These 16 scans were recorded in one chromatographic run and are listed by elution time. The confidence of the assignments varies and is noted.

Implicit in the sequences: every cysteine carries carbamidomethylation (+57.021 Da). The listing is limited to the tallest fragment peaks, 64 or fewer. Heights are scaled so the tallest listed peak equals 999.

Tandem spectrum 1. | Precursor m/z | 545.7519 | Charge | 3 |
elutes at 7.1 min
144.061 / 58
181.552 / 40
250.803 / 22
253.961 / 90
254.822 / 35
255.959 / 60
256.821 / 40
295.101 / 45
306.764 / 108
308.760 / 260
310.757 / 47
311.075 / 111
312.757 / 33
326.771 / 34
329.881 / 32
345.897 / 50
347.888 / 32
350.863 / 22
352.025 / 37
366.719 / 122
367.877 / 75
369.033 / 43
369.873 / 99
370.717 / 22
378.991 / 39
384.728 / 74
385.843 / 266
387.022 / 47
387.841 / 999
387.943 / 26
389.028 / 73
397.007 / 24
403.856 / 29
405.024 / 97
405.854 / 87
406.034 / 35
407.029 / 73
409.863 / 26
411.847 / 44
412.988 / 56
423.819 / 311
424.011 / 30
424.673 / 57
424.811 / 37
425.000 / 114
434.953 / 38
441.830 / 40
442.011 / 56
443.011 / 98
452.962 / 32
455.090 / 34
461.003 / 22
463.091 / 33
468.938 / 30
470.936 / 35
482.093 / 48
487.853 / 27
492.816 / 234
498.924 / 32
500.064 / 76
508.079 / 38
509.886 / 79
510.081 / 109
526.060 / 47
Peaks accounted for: no assignments
ID: no peptide assigned

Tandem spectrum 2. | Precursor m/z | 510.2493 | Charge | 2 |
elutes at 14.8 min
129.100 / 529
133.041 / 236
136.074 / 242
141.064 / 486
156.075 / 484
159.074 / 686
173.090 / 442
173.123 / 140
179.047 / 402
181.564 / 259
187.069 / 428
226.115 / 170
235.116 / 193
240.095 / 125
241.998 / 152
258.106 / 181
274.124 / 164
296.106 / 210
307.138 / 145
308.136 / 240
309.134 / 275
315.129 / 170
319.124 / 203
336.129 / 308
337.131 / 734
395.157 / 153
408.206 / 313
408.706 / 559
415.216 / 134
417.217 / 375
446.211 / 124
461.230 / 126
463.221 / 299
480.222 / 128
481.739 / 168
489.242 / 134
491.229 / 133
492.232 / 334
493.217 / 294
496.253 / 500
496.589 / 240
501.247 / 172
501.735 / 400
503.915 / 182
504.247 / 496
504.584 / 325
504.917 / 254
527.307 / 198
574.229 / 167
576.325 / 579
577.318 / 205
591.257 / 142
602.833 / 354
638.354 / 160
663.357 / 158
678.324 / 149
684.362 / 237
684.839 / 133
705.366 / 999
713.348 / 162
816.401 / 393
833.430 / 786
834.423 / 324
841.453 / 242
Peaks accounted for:
179.047,y1
307.138,y2
576.325,y4
705.366,y5
833.430,y6
417.217,y6++
481.739,y7++
187.069,b2
315.129,b3
713.348,b6
841.453,b7
446.211,y3-NH3
816.401,y6-NH3
408.206,y6-H2O++
408.706,y6-NH3++
159.074,a2
501.247,parent-H2O++
501.735,parent-NH3++
133.041,Imm-C(cam)
ID: GEQELRKC, 0.95
Theoretical neutral mass: 1018.4866 Da; Bonds covered: 6 of 7

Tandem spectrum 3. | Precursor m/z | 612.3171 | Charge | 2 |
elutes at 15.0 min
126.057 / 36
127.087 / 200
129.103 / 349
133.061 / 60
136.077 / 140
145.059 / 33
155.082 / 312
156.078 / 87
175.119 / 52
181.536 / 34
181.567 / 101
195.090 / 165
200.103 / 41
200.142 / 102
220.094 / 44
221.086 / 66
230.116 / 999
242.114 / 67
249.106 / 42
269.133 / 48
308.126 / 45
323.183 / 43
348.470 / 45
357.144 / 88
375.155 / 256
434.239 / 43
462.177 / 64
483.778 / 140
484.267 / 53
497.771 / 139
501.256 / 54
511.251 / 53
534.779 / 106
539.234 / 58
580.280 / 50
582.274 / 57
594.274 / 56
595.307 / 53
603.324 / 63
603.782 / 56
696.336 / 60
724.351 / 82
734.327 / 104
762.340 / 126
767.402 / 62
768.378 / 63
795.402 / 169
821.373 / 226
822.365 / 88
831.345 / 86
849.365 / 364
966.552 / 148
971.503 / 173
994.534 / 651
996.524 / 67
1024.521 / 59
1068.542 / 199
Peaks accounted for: no assignments
ID: no peptide assigned

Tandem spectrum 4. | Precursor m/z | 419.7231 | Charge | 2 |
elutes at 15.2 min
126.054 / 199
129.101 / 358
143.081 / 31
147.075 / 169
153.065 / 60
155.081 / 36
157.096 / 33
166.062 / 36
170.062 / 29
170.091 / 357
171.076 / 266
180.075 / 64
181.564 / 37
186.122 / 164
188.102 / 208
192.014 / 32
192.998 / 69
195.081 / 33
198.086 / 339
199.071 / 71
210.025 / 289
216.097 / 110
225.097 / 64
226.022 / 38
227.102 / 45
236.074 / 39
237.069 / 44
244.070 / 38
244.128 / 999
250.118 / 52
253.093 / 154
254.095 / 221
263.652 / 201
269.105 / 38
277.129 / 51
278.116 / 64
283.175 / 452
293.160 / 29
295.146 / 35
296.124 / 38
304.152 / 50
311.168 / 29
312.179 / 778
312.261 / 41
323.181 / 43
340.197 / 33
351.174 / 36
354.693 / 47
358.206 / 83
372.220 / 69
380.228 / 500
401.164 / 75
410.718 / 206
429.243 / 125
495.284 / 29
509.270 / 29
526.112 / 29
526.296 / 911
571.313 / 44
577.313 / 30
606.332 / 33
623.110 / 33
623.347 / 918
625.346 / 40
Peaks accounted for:
147.075,y1
244.128,y2
372.220,y3
429.243,y4
526.296,y5
263.652,y5++
623.347,y6
312.179,y6++
216.097,b2
227.102,y2-NH3
509.270,y5-NH3
198.086,b2-H2O
199.071,b2-NH3
296.124,b3-NH3
577.313,b6-H2O
188.102,a2
410.718,parent-H2O++
155.081,PG internal
186.122,GK internal
283.175,PGK internal
380.228,PPGK internal
ID: QSPPGKPQ, 0.98
Theoretical neutral mass: 837.4345 Da; Bonds covered: 6 of 7

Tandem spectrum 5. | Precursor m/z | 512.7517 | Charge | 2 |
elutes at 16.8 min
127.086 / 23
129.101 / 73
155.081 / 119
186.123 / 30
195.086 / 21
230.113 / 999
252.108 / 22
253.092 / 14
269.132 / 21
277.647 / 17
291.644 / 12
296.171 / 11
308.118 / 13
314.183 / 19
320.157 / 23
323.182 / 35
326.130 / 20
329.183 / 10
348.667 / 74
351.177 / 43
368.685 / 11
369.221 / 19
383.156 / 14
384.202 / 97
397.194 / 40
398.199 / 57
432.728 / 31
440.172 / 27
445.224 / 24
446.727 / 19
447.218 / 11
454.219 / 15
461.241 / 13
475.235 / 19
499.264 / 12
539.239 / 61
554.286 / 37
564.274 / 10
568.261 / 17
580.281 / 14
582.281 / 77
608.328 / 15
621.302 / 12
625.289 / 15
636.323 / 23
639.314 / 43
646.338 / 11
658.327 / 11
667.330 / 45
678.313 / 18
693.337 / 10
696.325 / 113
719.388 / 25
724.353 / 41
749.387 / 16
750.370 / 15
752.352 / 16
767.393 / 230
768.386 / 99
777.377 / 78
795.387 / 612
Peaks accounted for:
230.113,y3
329.183,y4
580.281,y7
314.183,b4
445.224,b5
582.281,b6
291.644,b6++
639.314,b7
320.157,b7++
696.325,b8
348.667,b8++
795.387,b9
398.199,b9++
446.727,b10++
475.235,b11++
296.171,b4-H2O
564.274,b6-H2O
621.302,b7-H2O
678.313,b8-H2O
777.377,b9-H2O
554.286,a6
127.086,PG-CO internal
155.081,PG internal
186.123,GK internal
195.086,HG internal
252.108,HGG internal
326.130,GMH internal
351.177,HGGV internal
ID: AGKGMHGGVPGG, 0.95
Theoretical neutral mass: 1023.4920 Da; Bonds covered: 8 of 11

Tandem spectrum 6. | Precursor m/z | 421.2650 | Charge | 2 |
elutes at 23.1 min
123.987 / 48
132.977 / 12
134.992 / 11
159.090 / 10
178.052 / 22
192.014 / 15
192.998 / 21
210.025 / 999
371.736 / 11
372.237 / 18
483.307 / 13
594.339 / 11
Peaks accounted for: no assignments
ID: no reliable match

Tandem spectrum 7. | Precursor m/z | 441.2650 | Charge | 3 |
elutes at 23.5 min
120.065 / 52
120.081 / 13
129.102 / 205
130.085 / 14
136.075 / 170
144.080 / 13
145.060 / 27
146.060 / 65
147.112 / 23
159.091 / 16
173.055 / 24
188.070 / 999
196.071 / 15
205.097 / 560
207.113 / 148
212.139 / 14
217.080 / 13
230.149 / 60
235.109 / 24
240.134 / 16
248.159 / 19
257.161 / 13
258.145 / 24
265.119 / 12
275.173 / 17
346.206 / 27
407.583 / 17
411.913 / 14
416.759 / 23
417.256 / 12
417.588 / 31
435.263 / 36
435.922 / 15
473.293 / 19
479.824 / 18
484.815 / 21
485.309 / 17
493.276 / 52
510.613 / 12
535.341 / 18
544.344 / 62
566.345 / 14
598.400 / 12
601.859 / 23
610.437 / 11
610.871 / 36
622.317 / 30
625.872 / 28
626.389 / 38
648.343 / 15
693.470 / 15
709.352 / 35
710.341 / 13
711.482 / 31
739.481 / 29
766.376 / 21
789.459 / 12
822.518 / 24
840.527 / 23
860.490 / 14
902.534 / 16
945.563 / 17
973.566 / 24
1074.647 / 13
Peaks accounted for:
120.065,y1
248.159,y2
479.824,y8++
544.344,y9++
625.872,y10++
417.588,y10+++
235.109,b2
648.343,b5
860.490,b7
973.566,b8
1074.647,b9
601.859,b10++
230.149,y2-H2O
535.341,y9-H2O++
207.113,a2
435.263,parent-H2O+++
136.075,Imm-Y
ID: AYEKRVLITKT, 0.99
Theoretical neutral mass: 1320.7765 Da; Bonds covered: 8 of 10

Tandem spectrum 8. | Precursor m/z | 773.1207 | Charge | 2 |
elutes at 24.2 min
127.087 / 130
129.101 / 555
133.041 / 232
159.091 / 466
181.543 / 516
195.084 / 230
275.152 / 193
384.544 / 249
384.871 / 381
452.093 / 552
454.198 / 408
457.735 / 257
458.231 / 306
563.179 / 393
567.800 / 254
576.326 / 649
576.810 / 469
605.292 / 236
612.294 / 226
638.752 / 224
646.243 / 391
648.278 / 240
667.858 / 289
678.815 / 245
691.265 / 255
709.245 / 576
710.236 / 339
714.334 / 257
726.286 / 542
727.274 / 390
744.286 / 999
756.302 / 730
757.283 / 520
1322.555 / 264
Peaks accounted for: no assignments
ID: no reliable match

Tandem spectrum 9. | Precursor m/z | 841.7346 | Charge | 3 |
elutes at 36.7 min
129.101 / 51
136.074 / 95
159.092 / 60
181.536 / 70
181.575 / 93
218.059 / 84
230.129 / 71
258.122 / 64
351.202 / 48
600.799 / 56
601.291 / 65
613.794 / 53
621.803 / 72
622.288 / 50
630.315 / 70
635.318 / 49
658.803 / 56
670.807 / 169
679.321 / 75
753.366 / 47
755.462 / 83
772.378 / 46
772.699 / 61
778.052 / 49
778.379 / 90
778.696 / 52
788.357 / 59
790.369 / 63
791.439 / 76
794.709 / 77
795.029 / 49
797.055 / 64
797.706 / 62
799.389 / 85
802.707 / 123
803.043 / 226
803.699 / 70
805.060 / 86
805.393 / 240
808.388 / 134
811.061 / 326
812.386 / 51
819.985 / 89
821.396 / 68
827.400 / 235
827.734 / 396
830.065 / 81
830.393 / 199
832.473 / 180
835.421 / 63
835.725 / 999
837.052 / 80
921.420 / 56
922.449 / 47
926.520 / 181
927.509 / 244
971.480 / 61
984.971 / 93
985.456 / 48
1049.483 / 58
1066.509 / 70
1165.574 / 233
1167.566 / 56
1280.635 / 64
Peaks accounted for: no assignments
ID: unidentified

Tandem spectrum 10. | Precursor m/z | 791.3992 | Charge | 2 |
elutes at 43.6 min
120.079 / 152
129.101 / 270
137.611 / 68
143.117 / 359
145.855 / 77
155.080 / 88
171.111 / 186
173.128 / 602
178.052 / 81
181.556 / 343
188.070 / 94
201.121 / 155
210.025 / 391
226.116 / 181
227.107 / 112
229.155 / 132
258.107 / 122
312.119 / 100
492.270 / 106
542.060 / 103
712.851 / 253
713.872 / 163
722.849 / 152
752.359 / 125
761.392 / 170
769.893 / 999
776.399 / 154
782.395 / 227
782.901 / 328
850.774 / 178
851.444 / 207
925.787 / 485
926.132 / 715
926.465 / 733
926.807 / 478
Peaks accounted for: no assignments
ID: unidentified

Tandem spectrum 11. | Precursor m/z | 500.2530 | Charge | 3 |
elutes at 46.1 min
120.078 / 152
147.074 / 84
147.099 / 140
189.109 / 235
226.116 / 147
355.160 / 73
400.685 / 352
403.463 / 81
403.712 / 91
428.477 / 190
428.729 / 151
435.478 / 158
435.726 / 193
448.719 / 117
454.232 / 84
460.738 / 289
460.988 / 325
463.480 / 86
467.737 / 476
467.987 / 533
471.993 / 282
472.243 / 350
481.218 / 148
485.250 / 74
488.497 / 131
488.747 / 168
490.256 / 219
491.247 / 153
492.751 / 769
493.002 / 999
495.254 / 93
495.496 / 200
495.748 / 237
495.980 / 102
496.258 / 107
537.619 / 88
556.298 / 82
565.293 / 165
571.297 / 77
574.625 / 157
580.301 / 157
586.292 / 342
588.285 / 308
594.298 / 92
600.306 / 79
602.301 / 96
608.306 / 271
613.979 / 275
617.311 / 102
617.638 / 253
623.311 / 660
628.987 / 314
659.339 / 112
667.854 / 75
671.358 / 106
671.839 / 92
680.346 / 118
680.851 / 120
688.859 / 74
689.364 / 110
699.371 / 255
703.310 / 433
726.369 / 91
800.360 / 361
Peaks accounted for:
586.292,y6
467.737,y10++
496.258,y11++
226.116,b3
600.306,y13-NH3++
ID: GAPGPQGPPGPPGKMGP, 0.40

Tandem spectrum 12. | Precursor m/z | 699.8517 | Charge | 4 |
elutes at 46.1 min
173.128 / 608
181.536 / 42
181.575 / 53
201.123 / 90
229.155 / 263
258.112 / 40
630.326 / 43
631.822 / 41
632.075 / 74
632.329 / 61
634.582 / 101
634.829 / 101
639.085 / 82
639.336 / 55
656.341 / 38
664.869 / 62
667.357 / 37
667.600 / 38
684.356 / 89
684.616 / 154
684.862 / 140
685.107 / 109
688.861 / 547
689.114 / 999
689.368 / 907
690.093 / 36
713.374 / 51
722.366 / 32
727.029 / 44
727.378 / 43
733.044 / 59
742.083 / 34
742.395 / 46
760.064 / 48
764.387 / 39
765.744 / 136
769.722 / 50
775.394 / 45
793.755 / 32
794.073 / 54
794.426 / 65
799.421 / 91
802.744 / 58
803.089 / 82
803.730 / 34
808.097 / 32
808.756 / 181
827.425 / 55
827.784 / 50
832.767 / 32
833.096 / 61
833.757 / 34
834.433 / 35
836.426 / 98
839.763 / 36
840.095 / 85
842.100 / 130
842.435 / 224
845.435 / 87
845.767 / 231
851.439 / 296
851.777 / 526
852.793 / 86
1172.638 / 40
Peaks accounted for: no assignments
ID: not identified

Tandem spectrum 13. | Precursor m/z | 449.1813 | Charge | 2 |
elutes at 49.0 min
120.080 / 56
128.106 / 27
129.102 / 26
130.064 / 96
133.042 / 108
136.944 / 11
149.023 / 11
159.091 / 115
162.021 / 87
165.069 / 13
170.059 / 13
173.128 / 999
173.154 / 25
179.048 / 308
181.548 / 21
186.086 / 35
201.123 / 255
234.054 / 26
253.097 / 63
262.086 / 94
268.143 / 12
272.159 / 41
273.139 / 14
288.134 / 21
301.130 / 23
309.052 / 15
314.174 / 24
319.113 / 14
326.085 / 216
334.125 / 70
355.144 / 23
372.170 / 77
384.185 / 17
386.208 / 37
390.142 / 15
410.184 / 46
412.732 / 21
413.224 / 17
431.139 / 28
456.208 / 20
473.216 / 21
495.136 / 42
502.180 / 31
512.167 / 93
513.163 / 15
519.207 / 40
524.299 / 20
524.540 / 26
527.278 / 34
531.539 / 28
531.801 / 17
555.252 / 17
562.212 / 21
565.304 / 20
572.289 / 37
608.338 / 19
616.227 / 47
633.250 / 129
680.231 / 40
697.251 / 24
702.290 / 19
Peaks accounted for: no assignments
ID: no confident match

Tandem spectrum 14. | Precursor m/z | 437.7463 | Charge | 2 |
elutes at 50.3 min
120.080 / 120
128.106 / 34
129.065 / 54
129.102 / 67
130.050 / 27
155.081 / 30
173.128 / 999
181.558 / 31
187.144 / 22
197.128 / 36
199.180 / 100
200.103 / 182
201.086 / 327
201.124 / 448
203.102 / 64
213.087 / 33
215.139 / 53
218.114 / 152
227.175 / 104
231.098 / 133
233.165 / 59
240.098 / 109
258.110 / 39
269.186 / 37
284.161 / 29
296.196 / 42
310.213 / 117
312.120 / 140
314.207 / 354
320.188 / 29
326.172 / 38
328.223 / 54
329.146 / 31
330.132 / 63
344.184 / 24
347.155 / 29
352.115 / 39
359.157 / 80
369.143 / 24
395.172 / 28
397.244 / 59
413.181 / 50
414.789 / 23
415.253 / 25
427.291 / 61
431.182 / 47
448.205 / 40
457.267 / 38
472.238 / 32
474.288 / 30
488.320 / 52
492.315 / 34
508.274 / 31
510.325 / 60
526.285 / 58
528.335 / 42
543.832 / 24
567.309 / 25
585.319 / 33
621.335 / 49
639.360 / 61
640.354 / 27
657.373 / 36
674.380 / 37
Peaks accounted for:
218.114,y2
347.155,y3
448.205,y4
674.380,y6
201.124,b2
314.207,b3
427.291,b4
528.335,b5
657.373,b6
200.103,y2-H2O
201.086,y2-NH3
329.146,y3-H2O
330.132,y3-NH3
431.182,y4-NH3
296.196,b3-H2O
510.325,b5-H2O
639.360,b6-H2O
173.128,a2
187.144,LT-CO internal
197.128,LT-H2O internal
199.180,IL-CO internal
203.102,TE-CO internal
213.087,TE-H2O internal
215.139,LT internal
227.175,IL internal
231.098,TE internal
240.098,EQ-H2O internal
258.110,EQ internal
310.213,LLT-H2O internal
326.172,LTE-H2O internal
328.223,LLT internal
344.184,LTE internal
359.157,TEQ internal
457.267,LLTE internal
472.238,LTEQ internal
ID: SILLTEQA, 0.85
Theoretical neutral mass: 873.4807 Da; Bonds covered: 5 of 7

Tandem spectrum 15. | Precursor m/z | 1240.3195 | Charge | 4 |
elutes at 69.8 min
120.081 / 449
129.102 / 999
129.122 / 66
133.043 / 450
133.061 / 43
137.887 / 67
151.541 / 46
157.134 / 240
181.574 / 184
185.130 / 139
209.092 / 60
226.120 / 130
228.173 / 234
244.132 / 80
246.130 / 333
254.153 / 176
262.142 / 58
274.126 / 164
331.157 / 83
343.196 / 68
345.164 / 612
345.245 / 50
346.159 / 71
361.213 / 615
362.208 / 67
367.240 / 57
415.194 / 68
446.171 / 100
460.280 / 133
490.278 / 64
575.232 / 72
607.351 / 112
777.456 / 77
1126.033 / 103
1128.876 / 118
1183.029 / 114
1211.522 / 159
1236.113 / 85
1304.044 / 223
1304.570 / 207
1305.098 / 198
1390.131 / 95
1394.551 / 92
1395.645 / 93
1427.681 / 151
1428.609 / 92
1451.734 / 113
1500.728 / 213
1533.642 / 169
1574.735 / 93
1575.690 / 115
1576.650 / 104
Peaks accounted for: no assignments
ID: no reliable match

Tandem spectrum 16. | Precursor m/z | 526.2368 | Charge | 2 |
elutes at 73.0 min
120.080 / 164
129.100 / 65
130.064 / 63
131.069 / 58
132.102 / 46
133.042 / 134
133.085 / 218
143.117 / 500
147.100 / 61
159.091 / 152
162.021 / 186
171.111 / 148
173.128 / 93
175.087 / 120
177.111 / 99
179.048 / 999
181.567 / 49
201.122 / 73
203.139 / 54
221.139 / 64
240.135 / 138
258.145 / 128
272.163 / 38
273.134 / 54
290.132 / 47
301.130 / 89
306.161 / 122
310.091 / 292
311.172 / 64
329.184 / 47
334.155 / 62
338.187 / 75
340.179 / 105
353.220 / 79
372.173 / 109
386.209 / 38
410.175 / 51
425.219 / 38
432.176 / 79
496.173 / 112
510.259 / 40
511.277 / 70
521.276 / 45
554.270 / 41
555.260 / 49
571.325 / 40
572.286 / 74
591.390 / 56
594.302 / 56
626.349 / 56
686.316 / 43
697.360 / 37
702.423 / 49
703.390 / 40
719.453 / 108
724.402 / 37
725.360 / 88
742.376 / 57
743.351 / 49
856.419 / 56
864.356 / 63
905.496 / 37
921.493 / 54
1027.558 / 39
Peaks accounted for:
179.048,y1
310.091,y2
496.173,y3
171.111,b2
258.145,b3
742.376,b7
240.135,b3-H2O
353.220,b4-H2O
725.360,b7-NH3
856.419,b8-NH3
143.117,a2
173.128,IS-CO internal
201.122,IS internal
273.134,NW-CO internal
301.130,NW internal
133.042,Imm-C(cam)
159.091,Imm-W
ID: GISLANWMC, 0.90
Theoretical neutral mass: 1050.4627 Da; Bonds covered: 5 of 8

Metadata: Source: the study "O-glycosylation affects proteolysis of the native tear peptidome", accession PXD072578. The sample derives from Homo sapiens. Tear proteins reduced (DTT) and alkylated (IAA), passed through 10 kDa filter; filtrate peptides desalted on Strata-X SPE; nanoLC on Ultimate3000 with Orbitrap Eclipse, HCD-product-dependent ETD/EThcD; Byonic search. Prep note: protease digestion skipped. The mass spectrometer used was Orbitrap Eclipse, with HCD as the fragmentation method.